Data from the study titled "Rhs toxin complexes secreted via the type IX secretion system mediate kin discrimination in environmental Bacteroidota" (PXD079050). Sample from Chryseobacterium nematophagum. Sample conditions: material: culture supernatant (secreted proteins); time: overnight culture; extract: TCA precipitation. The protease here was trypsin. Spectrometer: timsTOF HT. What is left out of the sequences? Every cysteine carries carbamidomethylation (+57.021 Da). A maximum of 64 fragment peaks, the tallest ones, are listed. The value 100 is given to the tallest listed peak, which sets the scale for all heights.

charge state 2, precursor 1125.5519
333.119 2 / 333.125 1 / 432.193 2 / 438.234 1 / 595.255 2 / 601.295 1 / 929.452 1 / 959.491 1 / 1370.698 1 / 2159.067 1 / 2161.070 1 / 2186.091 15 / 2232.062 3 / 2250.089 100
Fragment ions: {"b3": 333.125, "b4": 432.193, "y3": 438.234, "b5": 595.255, "y4": 601.295, "y7": 929.452, "y17^2": 959.491, "y12": 1370.698, "prec": 2250.089}
Interpretation: M[Oxidation]NAVYLGDASLGLGRDYYQK [0.90]
PTMs: oxidation on M1 | Formula: C99H152N26O32S | Theoretical neutral mass: 2249.0787 Da | Mass error: +4.7 ppm | Matched intensity: 83% | Precursor neutral mass: 2249.089 Da | Residues the ladder does not order: M1-A3, L6-D8, A9-L13, G14-D16, Y18-K20